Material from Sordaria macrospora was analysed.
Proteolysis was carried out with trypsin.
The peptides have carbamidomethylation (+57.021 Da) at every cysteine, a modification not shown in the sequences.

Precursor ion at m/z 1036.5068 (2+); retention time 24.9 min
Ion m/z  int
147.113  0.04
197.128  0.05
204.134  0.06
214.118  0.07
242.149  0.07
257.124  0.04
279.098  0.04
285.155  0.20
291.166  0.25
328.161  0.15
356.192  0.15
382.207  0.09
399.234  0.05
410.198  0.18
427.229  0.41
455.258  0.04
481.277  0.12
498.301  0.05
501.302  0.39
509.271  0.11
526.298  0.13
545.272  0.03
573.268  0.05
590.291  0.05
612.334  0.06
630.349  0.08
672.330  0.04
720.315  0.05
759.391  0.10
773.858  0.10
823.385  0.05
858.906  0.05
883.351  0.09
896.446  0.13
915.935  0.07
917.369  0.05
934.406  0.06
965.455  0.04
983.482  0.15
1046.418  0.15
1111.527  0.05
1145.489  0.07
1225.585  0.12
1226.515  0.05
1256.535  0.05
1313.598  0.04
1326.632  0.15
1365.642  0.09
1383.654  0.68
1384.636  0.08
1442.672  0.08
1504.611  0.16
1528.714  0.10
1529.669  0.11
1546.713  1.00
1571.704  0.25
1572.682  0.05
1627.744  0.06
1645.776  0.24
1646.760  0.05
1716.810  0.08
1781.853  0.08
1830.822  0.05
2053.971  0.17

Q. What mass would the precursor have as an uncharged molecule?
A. Applying (m/z − 1.00728) × 2 yields 2070.999 Da.

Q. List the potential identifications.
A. AAVNAVYGTNQSHEEPISGK (0.99)

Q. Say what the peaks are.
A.
ion	m/z
y14	1546.713
y13	1383.654
b5	427.229
y5	501.302
b15	1571.704
y3	291.166
y15	1645.776
internal-AVN	285.155
b5-NH3	410.198
y12	1326.632
y9	983.482
b4	356.192
y8	896.446
b6	526.298
y11	1225.585
y14-NH3	1529.669
b6-NH3	509.271
y7	759.391
y14-H2O	1528.714
y14^2	773.858
y13-H2O	1365.642
b17	1781.853
y6	630.349
y16	1716.810
b14	1442.672
b3	242.149
internal-VN	214.118
y17^2	915.935
y15-H2O	1627.744
y2	204.134
y6-H2O	612.334
y10	1111.527
y16^2	858.906
a6	498.301
a5	399.234
y15^2	823.385
y18^2	965.455
y1	147.113
b7-NH3	672.330
b13	1313.598

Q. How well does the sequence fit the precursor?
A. Theory gives m/z 1036.5058; the error is then +1.0 ppm.